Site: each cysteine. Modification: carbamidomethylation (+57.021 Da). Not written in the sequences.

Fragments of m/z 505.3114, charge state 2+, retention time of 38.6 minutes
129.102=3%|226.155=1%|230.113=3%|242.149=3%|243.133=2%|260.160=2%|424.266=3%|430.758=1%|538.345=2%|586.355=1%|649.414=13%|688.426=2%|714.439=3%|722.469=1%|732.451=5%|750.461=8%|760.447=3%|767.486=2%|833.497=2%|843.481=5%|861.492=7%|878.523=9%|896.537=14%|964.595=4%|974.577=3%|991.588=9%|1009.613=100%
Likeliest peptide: GPRLPKTQL - very strong
Chemical formula: C45H80N14O12
Precursor mass error: +0.2 ppm
Share of listed intensity explained: 74%
Bond coverage: 4 of 8
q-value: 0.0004
Neutral mass: 1008.608 Da
Order not fixed by the main ion series: G1-L4, P5-K6
Annotated peaks:
y(2): 260.16
y(5): 586.36
b(4): 424.27
b(6): 649.41
b(7): 750.46
b(8): 878.52
y(2)-18: 242.15
y(2)-17: 243.13
b(7)-18: 732.45
b(8)-17: 861.49
b(8)-18^2+: 430.76
a(7): 722.47
prec: 1009.61

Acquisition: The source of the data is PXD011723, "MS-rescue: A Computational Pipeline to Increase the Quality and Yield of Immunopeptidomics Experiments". The origin of the sample is Homo sapiens. The experiment did not involve protease digestion of the sample. Tandem mass spectra were obtained on Orbitrap Fusion Lumos.